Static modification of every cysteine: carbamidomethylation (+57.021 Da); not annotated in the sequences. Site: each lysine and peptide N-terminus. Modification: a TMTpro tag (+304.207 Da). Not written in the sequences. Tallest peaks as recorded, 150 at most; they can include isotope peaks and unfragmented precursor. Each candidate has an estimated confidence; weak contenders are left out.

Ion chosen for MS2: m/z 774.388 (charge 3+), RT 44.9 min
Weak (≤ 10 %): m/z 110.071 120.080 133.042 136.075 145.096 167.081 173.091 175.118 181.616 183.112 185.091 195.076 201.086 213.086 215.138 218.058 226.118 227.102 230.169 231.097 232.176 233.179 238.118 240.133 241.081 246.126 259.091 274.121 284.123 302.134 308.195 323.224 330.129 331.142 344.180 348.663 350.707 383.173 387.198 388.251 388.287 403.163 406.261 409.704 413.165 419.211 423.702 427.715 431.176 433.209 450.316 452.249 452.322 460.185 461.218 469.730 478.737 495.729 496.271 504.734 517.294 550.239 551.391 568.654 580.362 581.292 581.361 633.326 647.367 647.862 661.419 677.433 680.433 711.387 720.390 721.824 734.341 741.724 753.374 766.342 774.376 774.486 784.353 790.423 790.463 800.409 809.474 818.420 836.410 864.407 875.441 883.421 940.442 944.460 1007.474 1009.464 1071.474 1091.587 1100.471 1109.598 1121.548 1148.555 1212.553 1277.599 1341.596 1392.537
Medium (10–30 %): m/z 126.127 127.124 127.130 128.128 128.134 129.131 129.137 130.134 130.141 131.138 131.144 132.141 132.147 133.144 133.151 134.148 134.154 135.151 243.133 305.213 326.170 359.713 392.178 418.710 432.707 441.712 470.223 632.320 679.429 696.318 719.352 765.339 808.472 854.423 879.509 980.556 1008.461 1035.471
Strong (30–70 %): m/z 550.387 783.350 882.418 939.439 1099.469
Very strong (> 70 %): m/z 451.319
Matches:
- M[Oxidation]EDSVGCLETAEEVK [confident]
PTMs: oxidation on M1; Chemical formula: C84[13C]14H163N19[15N]4O36S2; Monoisotopic mass: 2320.1424 Da; Intensity explained: 74%; Backbone bonds with an ion: 14 of 14; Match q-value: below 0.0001; From protein: Myosin-9 (MYH9, P35579); Position in protein: 1373-1387; Precursor neutral mass: 2320.142 Da; Order taken from the database: none
Peak identities:
m/z 451.32: y1
m/z 550.39: y2
m/z 679.43: y3
m/z 808.47: y4
m/z 879.51: y5
m/z 980.56: y6
m/z 1109.60: y7
m/z 452.25: b1
m/z 581.29: b2
m/z 696.32: b3
m/z 783.35: b4
m/z 882.42: b5
m/z 939.44: b6
m/z 1099.47: b7
m/z 1212.55: b8
m/z 1341.60: b9
m/z 661.42: y3-18
m/z 790.46: y4-18
m/z 1091.59: y7-18
m/z 517.29: b2-64
m/z 632.32: b3-64
m/z 719.35: b4-64
m/z 765.34: b4-18
m/z 818.42: b5-64
m/z 864.41: b5-18
m/z 875.44: b6-64
m/z 1035.47: b7-64
m/z 1148.56: b8-64
m/z 1277.60: b9-64
m/z 854.42: a5
m/z 1071.47: a7
m/z 145.10: TA-28 internal
m/z 173.09: TA internal
m/z 201.09: AE internal
m/z 213.09: ET-18 internal
m/z 215.14: LE-28 internal
m/z 218.06: GC internal
m/z 231.10: ET internal
m/z 241.08: EE-18 internal
m/z 243.13: LE internal
m/z 246.13: CL-28 internal
m/z 259.09: EE internal
m/z 274.12: CL internal
m/z 284.12: DSV-18 internal
m/z 302.13: DSV internal
m/z 326.17: LET-18 internal
m/z 330.13: AEE internal
m/z 331.14: GCL internal
m/z 344.18: LET internal
m/z 403.16: CLE internal
m/z 431.18: EDSV internal
m/z 460.19: GCLE internal
m/z 133.04: Imm-C(cam)
m/z 305.21: tag ion
m/z 126.13: tag reporter
m/z 127.12: tag reporter
m/z 127.13: tag reporter
m/z 128.13: tag reporter
m/z 128.13: tag reporter
m/z 129.13: tag reporter
m/z 129.14: tag reporter
m/z 130.13: tag reporter
m/z 130.14: tag reporter
m/z 131.14: tag reporter
m/z 131.14: tag reporter
m/z 132.14: tag reporter
m/z 132.15: tag reporter
m/z 133.14: tag reporter
m/z 133.15: tag reporter
m/z 134.15: tag reporter
m/z 134.15: tag reporter
m/z 135.15: tag reporter
m/z 452.32: y1 isotope
m/z 551.39: y2 isotope
m/z 633.33: b3-64 isotope
m/z 680.43: y3 isotope
m/z 766.34: b4-18 isotope
m/z 784.35: b4 isotope
m/z 809.47: y4 isotope
m/z 883.42: b5 isotope
m/z 940.44: b6 isotope
m/z 1100.47: b7 isotope

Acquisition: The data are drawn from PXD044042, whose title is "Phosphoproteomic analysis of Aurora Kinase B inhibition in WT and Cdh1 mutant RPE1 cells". Organism: Homo sapiens. The sample: strain: RPE1; material: cells; tmt mix: wild type and Cdh1 mutant, barasertib and untreated. Proteins were cut into peptides with trypsin. Instrument: Orbitrap Eclipse; fragmentation: HCD.